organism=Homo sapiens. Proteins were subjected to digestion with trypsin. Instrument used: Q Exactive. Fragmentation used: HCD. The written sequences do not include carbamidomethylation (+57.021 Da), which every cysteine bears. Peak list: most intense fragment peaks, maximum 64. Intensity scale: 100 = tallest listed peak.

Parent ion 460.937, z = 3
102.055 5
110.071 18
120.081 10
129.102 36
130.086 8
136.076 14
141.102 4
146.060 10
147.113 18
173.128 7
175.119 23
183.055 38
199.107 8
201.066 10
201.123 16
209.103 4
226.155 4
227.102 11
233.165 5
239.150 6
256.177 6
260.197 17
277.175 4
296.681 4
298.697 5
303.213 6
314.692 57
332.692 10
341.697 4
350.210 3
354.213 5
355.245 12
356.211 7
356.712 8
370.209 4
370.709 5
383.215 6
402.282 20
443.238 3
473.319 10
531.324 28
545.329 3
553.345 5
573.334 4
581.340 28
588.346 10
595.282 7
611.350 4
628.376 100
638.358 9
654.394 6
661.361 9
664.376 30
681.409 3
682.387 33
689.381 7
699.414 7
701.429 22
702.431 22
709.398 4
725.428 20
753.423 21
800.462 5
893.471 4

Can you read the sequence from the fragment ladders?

The neutral mass calculated from the precursor m/z 460.937 and charge 3+ is 1379.789 Da.

The y-ion series, read from the C-terminus, with a start of 19.018 (water plus a proton):
y1 175.119: +156.101 = R
y2 303.213: +128.094 = K
y3 402.282: +99.069 = V
y4 531.324: +129.042 = E
y5 628.376: +97.052 = P
y6 699.414: +71.038 = A
y7 800.462: +101.048 = T
Delta (MH+ - last y): 580.33 = a stretch that the mass alone does not identify

Beginning at a proton (1.007), read the b ions from the N-terminus:
b2 256.177: +255.170 = possibly R + V (order not shown)
b3 355.245: +99.068 = V
b5 581.340: +226.095 = possibly E + P (order not shown)
b6 682.387: +101.047 = T
b7 753.423: +71.036 = A

That gives [255.170]V[226.095]TAPEVKR; these steps do not settle the rest.

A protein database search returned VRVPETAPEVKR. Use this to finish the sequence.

VR accounts for the 255.170 gap (calc. 255.170).
PE accounts for the 226.095 gap (calc. 226.095).
The whole peptide comes to 1379.788 Da, against 1379.789 measured.

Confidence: almost certain
Annotated peaks: Imm-E 102.055; b2-NH3²⁺ 120.081; y1 175.119; int(PE-CO) 199.107; int(PE) 227.102; b2-NH3 239.150; b2 256.177; y2 303.213; y5²⁺ 314.692; b6-H2O²⁺ 332.692; b6²⁺ 341.697; y6²⁺ 350.210; b3 355.245; y3 402.282; y4 531.324; a5 553.345; b5 581.340; y5-NH3 611.350; y5 628.376; a6 654.394; b6-H2O 664.376; y6-H2O 681.409; b6 682.387; y6 699.414; a7 725.428; b7 753.423; y7 800.462